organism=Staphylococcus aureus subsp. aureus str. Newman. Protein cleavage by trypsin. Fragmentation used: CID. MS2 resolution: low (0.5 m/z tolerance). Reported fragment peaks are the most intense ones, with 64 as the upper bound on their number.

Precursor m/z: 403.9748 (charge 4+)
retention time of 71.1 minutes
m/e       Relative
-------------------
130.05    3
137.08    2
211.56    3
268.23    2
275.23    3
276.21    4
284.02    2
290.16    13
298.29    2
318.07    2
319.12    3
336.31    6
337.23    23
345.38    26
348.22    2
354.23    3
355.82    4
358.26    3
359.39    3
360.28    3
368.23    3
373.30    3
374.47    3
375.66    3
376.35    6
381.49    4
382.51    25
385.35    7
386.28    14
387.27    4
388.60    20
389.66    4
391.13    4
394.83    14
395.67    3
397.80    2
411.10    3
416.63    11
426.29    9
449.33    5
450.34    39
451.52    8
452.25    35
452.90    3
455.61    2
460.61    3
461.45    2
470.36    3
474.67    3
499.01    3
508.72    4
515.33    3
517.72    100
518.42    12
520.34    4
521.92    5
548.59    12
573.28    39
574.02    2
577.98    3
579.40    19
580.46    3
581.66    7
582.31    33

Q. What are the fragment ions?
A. 416.63 = y7^2; 452.25 = y8^2 +A; 517.72 = y9^2 +M; 582.31 = y10^2 +E; 388.60 = y10^3; 337.23 = b3 +R[Label:13C(6)15N(4)]VA; 450.34 = b4 +I; 579.40 = b5 +E; 290.16 = b5^2; 451.52 = b4 M+1; 580.46 = b5 M+1

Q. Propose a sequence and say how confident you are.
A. R[Label:13C(6)15N(4)]VAIEMASPLGWHK[Label:13C(6)15N(2)] (confidence 99%)

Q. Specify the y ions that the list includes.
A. y7, y8, y9 and y10.

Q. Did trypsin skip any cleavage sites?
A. The peptide contains none.

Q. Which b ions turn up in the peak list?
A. b3, b4 and b5.